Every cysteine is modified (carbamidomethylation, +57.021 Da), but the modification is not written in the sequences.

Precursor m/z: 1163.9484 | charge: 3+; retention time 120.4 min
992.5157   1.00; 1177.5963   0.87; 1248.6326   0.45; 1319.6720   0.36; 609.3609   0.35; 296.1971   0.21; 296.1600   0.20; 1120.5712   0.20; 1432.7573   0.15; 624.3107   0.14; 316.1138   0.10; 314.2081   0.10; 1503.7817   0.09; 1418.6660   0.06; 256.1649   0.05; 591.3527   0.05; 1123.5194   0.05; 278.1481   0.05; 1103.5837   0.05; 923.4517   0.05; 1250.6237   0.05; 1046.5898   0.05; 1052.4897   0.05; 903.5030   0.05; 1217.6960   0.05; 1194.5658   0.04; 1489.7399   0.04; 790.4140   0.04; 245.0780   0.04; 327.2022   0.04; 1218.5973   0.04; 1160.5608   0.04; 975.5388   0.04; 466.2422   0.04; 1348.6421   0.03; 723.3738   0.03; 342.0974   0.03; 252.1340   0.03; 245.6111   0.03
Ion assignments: y4 (466.24) | y6 (624.31) | y7 (723.37) | y10 (992.52) | y11 (1120.57) | y12 (1177.60) | y13 (1248.63) | y14 (1319.67) | y15 (1432.76) | y16 (1503.78) | b3 (314.21) | b6 (609.36) | b11 (1046.59) | y12-NH3 (1160.56) | b3-H2O (296.20) | b6-H2O (591.35) | internal DE (245.08) | internal AAL (256.16) | internal PPT-H2O (278.15) | internal PPT (296.16) | internal EAD (316.11) | internal AALA (327.20)
ID: VTLPPTPPATAGIEADEAALAALAAGQPATVSASGFR
Certainty: 0.90
PTMs: none
Mass error: +2.4 ppm
Share of listed intensity explained: 87%
Bond coverage: 13 of 36
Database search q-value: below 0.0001
Neutral mass: 3488.823 Da
Stretches of unproven order: V1-L3, P4-T6, P7-A11, G12-A21, P28-T30, S32-A33, S34-R37

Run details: Derived from Microbacterium sp. Sample details: strain: HG3. Proteolysis: trypsin. The mass spectrometer was Q Exactive HF.